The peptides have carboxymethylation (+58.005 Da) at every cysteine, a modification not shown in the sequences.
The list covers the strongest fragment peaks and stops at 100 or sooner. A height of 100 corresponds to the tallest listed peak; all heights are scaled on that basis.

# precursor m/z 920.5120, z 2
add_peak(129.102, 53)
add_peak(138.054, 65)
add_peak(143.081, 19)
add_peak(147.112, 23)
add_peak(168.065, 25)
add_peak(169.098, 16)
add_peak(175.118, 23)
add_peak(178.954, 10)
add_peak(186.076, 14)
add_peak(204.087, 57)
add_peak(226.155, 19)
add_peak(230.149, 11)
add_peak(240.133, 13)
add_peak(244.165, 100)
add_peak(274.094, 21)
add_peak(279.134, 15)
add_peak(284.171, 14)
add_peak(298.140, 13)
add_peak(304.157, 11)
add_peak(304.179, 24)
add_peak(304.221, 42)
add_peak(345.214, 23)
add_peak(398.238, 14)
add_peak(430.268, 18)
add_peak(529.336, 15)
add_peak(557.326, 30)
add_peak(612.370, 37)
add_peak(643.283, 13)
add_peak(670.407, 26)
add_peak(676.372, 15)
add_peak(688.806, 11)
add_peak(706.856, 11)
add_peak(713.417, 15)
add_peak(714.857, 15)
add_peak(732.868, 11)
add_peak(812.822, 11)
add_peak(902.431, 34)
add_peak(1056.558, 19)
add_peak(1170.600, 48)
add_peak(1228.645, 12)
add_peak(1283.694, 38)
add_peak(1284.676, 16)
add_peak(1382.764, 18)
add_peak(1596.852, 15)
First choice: KTEVVINSQQTPVATPK
Certainty: 99%
PTMs: none | Formula: C80H138N22O27 | Precursor mass error: -0.4 ppm | Neutral mass: 1839.009 Da | Order not shown by the fragments: K1-T2, E3-V4, S8-Q10, P12-A14
Matched peaks:
129.102  y_1-H2O
147.112  y_1
226.155  y_2-H2O
230.149  b_2
244.165  y_2
345.214  y_3
398.238  y_4-H2O
529.336  a_5
557.326  b_5
612.370  y_6
670.407  b_6
713.417  y_7
1056.558  y_10
1170.600  y_11
1228.645  b_11
1283.694  y_12
1382.764  y_13
1596.852  b_15

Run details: Species in the dataset: Callithrix jacchus and Mus musculus. Proteins were digested with trypsin. Peptides were fragmented with HCD and the spectra were recorded on Q Exactive HF-X.